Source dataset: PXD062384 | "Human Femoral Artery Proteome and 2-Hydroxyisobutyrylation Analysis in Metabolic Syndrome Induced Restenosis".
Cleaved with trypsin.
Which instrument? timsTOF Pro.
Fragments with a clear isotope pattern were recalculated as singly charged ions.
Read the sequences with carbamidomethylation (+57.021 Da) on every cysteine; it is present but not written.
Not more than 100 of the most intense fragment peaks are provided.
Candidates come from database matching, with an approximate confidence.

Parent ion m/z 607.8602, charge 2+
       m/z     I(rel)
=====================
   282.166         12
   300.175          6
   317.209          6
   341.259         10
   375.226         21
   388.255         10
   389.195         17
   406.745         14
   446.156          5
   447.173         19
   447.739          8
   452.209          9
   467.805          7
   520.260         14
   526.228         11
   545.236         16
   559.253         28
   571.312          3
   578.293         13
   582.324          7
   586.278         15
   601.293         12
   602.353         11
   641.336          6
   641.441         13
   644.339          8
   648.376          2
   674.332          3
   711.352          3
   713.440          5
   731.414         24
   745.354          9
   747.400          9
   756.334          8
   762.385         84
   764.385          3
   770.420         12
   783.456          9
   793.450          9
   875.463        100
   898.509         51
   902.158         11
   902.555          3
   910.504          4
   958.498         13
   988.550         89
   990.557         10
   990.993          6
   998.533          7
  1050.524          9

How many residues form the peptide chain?
Peptide length = 11 residues.

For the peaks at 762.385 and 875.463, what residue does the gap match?
Taking the difference yields 113.078, in agreement with leucine or isoleucine (L/I), residue mass 113.084.

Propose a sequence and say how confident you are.
LLLICDVALGK (very strong)

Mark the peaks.
875.463 -> y8; 988.550 -> y9; 762.385 -> y7; 898.509 -> b8; 602.353 -> y6; 388.255 -> y4; 745.354 -> y7-17

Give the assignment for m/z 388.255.
The peak at m/z 388.255 comes from y4, that is, the last 4 residues (ALGK), charge 1+.